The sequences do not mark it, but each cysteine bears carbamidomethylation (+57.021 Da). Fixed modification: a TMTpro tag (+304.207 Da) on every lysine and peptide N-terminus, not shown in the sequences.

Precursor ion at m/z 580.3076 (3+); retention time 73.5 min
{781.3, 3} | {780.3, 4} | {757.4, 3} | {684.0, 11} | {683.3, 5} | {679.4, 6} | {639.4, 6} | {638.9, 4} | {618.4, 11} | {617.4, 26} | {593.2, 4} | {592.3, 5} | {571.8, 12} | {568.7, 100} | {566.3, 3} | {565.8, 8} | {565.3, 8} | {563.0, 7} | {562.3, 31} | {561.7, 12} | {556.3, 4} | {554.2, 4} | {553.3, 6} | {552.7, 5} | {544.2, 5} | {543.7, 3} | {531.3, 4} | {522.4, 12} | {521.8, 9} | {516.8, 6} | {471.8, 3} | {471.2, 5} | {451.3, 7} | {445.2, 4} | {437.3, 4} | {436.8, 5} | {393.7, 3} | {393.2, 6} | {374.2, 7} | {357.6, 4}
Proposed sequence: AAGLPASSTSFAFAH, almost certain, 99%
Mods: only the fixed ones
Precursor mass error: -0.1 ppm
Matched intensity: 21%
Cleavages seen: 6 of 14
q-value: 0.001
Protein match: Decarboxylase (KY5_2967c, A0A291Q925)
Residues: 97-111
Peptide ends: one end was not made by the enzyme
Fragment annotation:
374.2: y3
445.2: y4
521.8: b9-H2O++
561.7: y11++
565.3: b10-H2O++
592.3: y5
617.4: b4
679.4: y6
780.3: y7

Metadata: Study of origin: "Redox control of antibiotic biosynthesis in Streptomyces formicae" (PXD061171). The sample material stems from Streptomyces formicae. Sample details: material: whole-cell biomass; medium: SFM agar; time: 5 days growth. The protein sample was treated with trypsin for digestion. Note that the data were acquired on Orbitrap Eclipse with CID fragmentation. Fragment masses are of low resolution, good to about 0.5 m/z.